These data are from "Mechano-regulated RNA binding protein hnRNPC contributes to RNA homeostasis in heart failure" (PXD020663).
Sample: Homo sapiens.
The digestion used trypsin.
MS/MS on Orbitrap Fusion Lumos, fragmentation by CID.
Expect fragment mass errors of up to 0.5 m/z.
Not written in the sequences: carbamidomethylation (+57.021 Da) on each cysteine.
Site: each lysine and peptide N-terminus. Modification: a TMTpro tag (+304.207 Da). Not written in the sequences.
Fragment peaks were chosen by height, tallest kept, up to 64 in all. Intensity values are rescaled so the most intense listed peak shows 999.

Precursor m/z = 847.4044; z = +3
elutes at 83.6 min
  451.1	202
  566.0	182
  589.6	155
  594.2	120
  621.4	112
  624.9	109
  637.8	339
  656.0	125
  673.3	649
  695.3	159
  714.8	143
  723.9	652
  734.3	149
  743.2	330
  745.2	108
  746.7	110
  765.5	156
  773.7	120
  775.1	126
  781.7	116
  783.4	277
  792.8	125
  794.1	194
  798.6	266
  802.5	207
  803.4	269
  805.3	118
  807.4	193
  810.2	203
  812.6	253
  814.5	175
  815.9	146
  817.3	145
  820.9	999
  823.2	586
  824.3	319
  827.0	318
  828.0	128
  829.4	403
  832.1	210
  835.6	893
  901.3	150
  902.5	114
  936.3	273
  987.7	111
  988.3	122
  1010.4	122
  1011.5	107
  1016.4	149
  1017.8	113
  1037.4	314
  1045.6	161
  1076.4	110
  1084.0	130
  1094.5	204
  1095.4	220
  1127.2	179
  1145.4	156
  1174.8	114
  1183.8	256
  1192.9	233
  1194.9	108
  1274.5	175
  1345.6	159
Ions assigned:
- y(3) +YLR, 451.1
- y(4) +D, 566.0
- y(5) +E, 695.3
- y(6) +Q, 823.2
- y(7) +I, 936.3
- y(8) +T, 1037.4
- y(9) +G, 1094.5
- b(3) +AFA, 594.2
- b(5) +CF, 901.3
- b(6) +D, 1016.4
- b(7) +E, 1145.4
- b(8) +E, 1274.5
- b(8)^2+, 637.8
- b(9) +A, 1345.6
- b(9)^2+, 673.3
- b(10)^2+ +T, 723.9
- b(16)^2+, 1045.6
- y(6)-H2O, 805.3
- b(10)-H2O^2+, 714.8
- b(11)-H2O^2+, 743.2
- b(15)^2+ or a(6), 988.3
- y(6) isotope, 824.3
Possible peptides:
1. AFACFDEEATGTIQEDYLR - 0.99
PTMs: only the fixed ones; Precursor error: +2.0 ppm; Explained intensity: 39%; Bonds covered: 13 of 18; Peptide ends: one end was not made by the enzyme; Order not fixed by the main ion series: A1-A3, C4-F5, Y17-R19